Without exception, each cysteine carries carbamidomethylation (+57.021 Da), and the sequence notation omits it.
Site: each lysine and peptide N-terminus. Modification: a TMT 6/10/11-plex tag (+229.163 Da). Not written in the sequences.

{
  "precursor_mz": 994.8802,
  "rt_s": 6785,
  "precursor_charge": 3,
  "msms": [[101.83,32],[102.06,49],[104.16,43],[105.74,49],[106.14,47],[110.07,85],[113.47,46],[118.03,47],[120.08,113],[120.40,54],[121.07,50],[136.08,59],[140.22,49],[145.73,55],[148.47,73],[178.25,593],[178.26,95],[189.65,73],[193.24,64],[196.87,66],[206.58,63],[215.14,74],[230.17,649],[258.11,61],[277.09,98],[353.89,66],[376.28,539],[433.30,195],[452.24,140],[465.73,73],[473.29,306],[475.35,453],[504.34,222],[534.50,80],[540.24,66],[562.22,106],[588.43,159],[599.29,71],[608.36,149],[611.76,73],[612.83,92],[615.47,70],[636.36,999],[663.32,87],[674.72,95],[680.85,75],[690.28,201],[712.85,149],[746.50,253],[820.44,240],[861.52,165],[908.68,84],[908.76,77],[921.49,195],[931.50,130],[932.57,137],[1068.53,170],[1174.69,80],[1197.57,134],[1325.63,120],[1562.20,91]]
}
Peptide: GSVYPSTM[Oxidation]EQVVLTAELADGTIVK
Chance of being right: 0.99
Formula: C126[13C]8H222N28[15N]2O43S | Monoisotopic mass: 2981.6037 Da | Intensity explained: 60% | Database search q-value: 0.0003 | Source protein: Putative gluconeogenesis factor (Dhaf_4721, B8FXW5) | Position in protein: 238-261 | Protein's organism: Desulfitobacterium hafniense | Precursor neutral mass: 2981.619 Da | Order not fixed by the main ion series: G1-V3, P5-S6, V11-A15, E16-L17, G20-T21
Peaks accounted for: 102.06 (imm(E)) | 136.08 (imm(Y)) | 215.14 (int. LT) | 230.17 (tag ion) | 258.11 (int. EQ) | 277.09 (int. M[Oxidation]E) | 376.28 (y1) | 473.29 (b3) | 475.35 (y2) | 562.22 (int. PSTM[Oxidation]E) | 588.43 (y3) | 608.36 (a4) | 636.36 (b4) | 690.28 (int. PSTM[Oxidation]EQ) | 746.50 (y5) | 820.44 (b6) | 861.52 (y6) | 921.49 (b7) | 932.57 (y7) | 1068.53 (b8) | 1174.69 (y9) | 1197.57 (b9) | 1325.63 (b10)

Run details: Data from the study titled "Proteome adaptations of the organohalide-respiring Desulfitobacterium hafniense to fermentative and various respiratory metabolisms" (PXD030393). Biological source: Desulfitobacterium hafniense DCB-2. The sample: strain: DCB-2; material: cells; extract: OFF-Gel peptide fraction; fraction: 01. Enzyme: trypsin. Instrument used: Orbitrap Fusion Lumos. Fragmentation used: HCD.